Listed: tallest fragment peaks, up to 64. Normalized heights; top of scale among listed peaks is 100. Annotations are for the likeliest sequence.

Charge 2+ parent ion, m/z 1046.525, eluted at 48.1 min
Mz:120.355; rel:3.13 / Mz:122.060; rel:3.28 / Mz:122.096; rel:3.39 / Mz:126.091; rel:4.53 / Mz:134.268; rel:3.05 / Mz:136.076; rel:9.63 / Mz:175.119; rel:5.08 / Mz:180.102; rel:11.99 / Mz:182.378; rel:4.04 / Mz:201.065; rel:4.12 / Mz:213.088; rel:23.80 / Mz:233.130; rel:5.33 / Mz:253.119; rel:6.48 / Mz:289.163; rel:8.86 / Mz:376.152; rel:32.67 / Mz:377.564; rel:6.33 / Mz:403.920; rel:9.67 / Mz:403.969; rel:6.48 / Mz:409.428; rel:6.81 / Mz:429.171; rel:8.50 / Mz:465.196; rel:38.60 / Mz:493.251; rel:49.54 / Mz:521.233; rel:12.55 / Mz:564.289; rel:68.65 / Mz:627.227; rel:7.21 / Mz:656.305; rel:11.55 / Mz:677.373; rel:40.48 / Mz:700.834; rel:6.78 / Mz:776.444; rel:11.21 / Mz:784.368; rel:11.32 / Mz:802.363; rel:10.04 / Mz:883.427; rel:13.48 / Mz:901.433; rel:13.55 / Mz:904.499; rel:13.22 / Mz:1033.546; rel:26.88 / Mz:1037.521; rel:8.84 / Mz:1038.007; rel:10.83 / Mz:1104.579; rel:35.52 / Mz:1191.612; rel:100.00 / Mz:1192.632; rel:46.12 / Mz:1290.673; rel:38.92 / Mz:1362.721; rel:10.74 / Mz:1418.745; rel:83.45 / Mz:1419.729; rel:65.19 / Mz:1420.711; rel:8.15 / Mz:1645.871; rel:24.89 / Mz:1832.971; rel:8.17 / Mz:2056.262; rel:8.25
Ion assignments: 175.119 = y1 +R, 289.163 = y2 +N, 493.251 = y4 +GF, 564.289 = y5 +A, 677.373 = y6 +I, 776.444 = y7 +V, 904.499 = y8 +Q, 1033.546 = y9 +E, 1104.579 = y10 +A, 1191.612 = y11 +S, 1290.673 = y12 +V, 1418.745 = y14 +GA, 1645.871 = y16 +GK(ac), 376.152 = b5, 802.363 = b10, 901.433 = b11 +V, 429.171 = b6-H2O, 656.305 = b8-H2O, 784.368 = b10-H2O, 883.427 = b11-H2O, 1037.521 = precursor-H2O^2, 1038.007 = precursor-NH3^2, 126.091 = imm(K(ac)-NH3)
ID: SSGSGAGK(ac)GAVSAEQVIAGFNR (90%); else (ac)-SSGSGAGKGAVSAEQVIAGFNR (10%)
Mods: acetylation on K8; Share of listed intensity explained: 66%; Organism: Homo sapiens; Measured neutral mass: 2091.035 Da

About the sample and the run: Taxonomy: Homo sapiens. For digestion, trypsin was used. Fragmented using HCD.